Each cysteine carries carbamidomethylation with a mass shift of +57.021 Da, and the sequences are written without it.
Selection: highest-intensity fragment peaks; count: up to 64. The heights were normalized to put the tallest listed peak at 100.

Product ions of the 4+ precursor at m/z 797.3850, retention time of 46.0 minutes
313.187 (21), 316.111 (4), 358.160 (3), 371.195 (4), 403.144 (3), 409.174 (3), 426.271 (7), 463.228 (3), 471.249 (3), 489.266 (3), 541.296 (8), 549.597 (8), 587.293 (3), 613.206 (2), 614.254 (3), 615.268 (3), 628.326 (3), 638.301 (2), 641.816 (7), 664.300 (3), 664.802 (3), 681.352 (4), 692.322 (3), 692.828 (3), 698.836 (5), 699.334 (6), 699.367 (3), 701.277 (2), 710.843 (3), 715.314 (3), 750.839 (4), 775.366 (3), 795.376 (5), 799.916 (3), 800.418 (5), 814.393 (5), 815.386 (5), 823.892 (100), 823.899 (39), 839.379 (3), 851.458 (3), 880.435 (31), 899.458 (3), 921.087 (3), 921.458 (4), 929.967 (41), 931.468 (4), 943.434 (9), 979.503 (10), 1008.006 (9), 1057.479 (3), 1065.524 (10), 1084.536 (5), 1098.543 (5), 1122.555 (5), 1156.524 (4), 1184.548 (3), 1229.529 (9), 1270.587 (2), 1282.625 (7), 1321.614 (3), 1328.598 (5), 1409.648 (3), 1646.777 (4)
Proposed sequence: ALQLDSADENN(deam)GVVIPEVHNSHEVENLDK 98%
Modifications: deamidation on N11
Formula: C134H212N38O52
Monoisotopic mass: 3185.5113 Da
Intensity explained: 70%
Order taken from the database: A1-Q3, N20-E25, N26-K29
Ions assigned:
313.187 21 b3
316.111 4 none
358.160 3 int(EVE)
371.195 4 int(N(deam)GVV)
403.144 3 int(SADE)
409.174 3 none
426.271 7 b4
463.228 3 int(PEVH)
471.249 3 none
489.266 3 y4
541.296 8 b5
549.597 8 y14 3+
587.293 3 y15 3+
613.206 2 none
614.254 3 none
615.268 3 none
628.326 3 b6
638.301 2 none
641.816 7 none
664.300 3 int(PEVHNS)
664.802 3 none
681.352 4 b7-H2O
692.322 3 none
692.828 3 none
698.836 5 none
699.334 6 none
699.367 3 b7
701.277 2 none
710.843 3 y12 2+
715.314 3 none
750.839 4 none
775.366 3 y13 2+
795.376 5 none
799.916 3 none
800.418 5 none
814.393 5 b8
815.386 5 y14-NH3 2+
823.892 100 y14 2+
823.899 39 none
839.379 3 none
851.458 3 none
880.435 31 y15 2+
899.458 3 none
921.087 3 y25 3+
921.458 4 y16-NH3 2+
929.967 41 y16 2+
931.468 4 none
943.434 9 b9
979.503 10 y17 2+
1008.006 9 y18 2+
1057.479 3 b10
1065.524 10 y19 2+
1084.536 5 none
1098.543 5 none
1122.555 5 y20 2+
1156.524 4 none
1184.548 3 y10
1229.529 9 b12
1270.587 2 none
1282.625 7 none
1321.614 3 y11
1328.598 5 b13
1409.648 3 b14-H2O
1646.777 4 y14

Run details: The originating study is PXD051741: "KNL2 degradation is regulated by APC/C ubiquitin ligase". The sample was prepared from Arabidopsis thaliana. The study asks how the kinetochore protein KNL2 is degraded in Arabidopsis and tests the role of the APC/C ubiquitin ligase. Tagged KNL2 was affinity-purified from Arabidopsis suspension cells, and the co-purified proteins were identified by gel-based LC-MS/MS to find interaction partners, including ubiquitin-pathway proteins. Recorded for this sample: extract: IgG bead affinity purification, in-gel tryptic digest. Digestion: trypsin. Spectra from maXis.